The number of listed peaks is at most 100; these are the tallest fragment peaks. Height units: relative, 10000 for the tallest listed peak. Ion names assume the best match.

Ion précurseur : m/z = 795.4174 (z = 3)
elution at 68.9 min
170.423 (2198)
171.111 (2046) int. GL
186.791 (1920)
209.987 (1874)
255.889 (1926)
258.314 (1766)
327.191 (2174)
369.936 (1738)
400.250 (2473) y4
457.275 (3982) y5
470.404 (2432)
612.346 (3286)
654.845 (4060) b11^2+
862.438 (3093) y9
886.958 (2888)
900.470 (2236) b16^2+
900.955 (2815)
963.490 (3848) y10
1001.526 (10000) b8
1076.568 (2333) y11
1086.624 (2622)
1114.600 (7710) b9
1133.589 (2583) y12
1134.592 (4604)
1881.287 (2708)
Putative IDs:
1) IWARPTFEIHGLTGGYQGPGVK | fairly confident, 90%
Modified residues: none
Elemental formula: C111H166N30O29
Calculated mass: 2383.2437 Da
Mass error: -5.6 ppm
Intensity explained: 56%
Bonds covered: 9 of 21
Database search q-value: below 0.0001
Source protein: Putative Peptidase M20 (NITMOv2_4593, A0A0K2GJ51)
Position in protein: 293-314
Species: Nitrospira moscoviensis
Neutral mass: 2383.230 Da
Order not shown by the fragments: I1-E8, G14-Y16, P19-K22

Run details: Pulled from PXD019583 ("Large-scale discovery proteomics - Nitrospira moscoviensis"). Sample species: Nitrospira moscoviensis. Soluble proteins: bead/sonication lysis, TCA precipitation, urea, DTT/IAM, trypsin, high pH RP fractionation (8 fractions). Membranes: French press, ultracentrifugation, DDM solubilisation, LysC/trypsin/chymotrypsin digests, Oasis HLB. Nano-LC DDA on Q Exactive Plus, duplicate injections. Experimental condition: run type: fraction series; strain: M-1; genome: NZ_CP011801.1; material: cells; medium: NOB mineral salts medium with nitrite; setting: membrane bioreactor, steady state; extract: soluble protein fraction, high pH reversed-phase fractionated; fraction: high pH fraction 8. Digestion protease: trypsin.